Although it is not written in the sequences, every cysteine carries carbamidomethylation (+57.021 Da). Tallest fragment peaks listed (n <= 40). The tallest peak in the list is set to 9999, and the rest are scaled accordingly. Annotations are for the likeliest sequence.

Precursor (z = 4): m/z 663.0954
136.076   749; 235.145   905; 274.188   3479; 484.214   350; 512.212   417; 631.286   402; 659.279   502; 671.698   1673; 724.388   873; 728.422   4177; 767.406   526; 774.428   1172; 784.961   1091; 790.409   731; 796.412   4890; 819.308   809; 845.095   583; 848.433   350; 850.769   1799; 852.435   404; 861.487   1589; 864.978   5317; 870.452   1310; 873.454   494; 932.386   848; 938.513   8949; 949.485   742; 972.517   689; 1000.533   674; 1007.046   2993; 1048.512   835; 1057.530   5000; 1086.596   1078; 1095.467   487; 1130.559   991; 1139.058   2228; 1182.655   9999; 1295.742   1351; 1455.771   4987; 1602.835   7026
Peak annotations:
y2 +VR 274.188
y7 861.487
y12^2+ 728.422
y13^2+ +I 784.961
y14^2+ +C 864.978
y15^2+ +F 938.513
y16^2+ +H 1007.046
y16^3+ 671.698
y18^3+ +GT 724.388
y19^3+ +E 767.406
y20^3+ +S 796.412
y21^3+ +Y 850.769
a2 235.145
imm Y 136.076
Proposed peptide: VYSEGTHFCIPLVERPVIYDVR (prob. 99%)
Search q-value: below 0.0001 | Protein match: Prohibitin (BN1205_022550, B9PGD2) | Protein's organism: Toxoplasma gondii | Precursor neutral mass: 2648.352 Da | Residues the ladder does not order: G5-T6, P11-R15, P16-D20, V21-R22

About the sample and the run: The study's record names Homo sapiens and Toxoplasma gondii RH. Recorded for this sample: strain: RH AP2XII-1 mAID / AP2XI-2 mAID; material: infected human foreskin fibroblast cells; genotype: AP2XII-1 and AP2XI-2 conditional double knockdown (auxin-inducible degron); treatment: indole-3-acetic acid (AP2 depletion); time: 48 h; medium: DMEM with 10% fetal bovine serum. The protease used was trypsin. Which instrument? Q Exactive HF.